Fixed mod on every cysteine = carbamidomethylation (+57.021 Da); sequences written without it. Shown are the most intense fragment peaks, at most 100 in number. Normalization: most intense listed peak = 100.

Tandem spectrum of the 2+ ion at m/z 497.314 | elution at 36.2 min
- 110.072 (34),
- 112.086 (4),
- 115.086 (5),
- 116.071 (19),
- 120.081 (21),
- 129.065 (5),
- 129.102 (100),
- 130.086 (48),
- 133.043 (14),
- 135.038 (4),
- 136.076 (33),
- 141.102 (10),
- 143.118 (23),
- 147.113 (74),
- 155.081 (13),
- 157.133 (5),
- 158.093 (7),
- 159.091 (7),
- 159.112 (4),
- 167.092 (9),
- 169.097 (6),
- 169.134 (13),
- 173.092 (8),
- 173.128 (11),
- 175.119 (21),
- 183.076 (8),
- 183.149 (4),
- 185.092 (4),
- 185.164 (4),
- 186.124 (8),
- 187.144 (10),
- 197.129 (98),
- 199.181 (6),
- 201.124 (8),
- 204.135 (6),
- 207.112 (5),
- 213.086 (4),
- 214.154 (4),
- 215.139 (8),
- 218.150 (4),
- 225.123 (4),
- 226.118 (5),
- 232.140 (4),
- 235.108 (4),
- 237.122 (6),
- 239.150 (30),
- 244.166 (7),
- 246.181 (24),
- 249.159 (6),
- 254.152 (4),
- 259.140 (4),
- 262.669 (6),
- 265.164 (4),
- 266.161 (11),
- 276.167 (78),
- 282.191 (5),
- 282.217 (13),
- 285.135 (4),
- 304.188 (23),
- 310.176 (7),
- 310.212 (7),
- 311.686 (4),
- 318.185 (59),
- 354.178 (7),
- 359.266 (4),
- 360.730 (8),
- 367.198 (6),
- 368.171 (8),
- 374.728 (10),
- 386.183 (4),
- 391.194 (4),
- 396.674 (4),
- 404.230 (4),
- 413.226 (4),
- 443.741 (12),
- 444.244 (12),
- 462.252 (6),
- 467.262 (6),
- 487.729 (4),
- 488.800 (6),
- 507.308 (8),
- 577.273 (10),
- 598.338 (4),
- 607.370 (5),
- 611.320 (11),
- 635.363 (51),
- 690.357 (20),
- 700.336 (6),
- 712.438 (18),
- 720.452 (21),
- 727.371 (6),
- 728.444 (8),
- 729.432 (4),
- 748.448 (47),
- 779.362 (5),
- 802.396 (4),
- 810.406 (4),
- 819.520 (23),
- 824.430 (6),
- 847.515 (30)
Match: (+26)-VRPQQLVK
Match confidence: 75%
Other possibilities: nothing close
Neutral mass: 992.613 Da
Marked peaks:
112.086	imm(R-NH3)
129.102	y1-H2O
130.086	y1-NH3
147.113	y1
244.166	y4²⁺
246.181	y2
265.164	b2-NH3
282.191	b2
318.185	b5²⁺
354.178	PQQ internal
359.266	y3
374.728	b6²⁺
467.262	PQQL internal
488.800	parent-NH3²⁺
507.308	b4
607.370	a5
635.363	b5
712.438	y6
720.452	a6
748.448	b6
819.520	a7
847.515	b7

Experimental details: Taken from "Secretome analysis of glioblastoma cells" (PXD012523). The biological source of the sample is Homo sapiens. Sample details: strain: LN308 glioblastoma cell line; material: conditioned medium (secretome); medium: serum-free DMEM; extract: ethanol-precipitated proteins, tryptic digest. Digested with trypsin. How were the spectra acquired? On Q Exactive, using HCD.